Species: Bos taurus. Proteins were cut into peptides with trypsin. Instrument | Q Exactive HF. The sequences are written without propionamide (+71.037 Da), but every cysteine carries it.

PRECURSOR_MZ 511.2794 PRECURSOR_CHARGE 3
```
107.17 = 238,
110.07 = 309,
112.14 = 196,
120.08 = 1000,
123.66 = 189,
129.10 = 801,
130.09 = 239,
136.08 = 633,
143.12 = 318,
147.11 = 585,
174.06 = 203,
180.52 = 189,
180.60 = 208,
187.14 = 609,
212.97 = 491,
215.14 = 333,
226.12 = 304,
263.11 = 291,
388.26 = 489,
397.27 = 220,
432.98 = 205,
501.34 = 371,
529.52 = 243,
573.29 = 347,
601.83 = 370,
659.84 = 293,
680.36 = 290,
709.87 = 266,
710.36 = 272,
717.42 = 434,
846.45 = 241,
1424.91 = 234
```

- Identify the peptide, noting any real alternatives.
  LTDKDIEDTLAGIK, almost certain

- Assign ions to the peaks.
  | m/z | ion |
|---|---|
| 129.10 | y1-H2O |
| 187.14 | a2 |
| 147.11 | y1 |
| 388.26 | y4 |
| 717.42 | y7 |
| 501.34 | y5 |
| 601.83 | y11(2+) |
| 573.29 | b5 |
| 215.14 | b2 |
| 709.87 | y13(2+) |
| 846.45 | y8 |
| 130.09 | y1-NH3 |

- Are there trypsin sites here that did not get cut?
  Number missed: 1, directly after K4.

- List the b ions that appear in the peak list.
  b2 and b5.

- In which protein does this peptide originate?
  EFHA1 protein (MICU2, A4FV38), residues 124 to 137.

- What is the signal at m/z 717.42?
  The signal at m/z 717.42 corresponds to y7, namely the last 7 residues (DTLAGIK), charge 1+.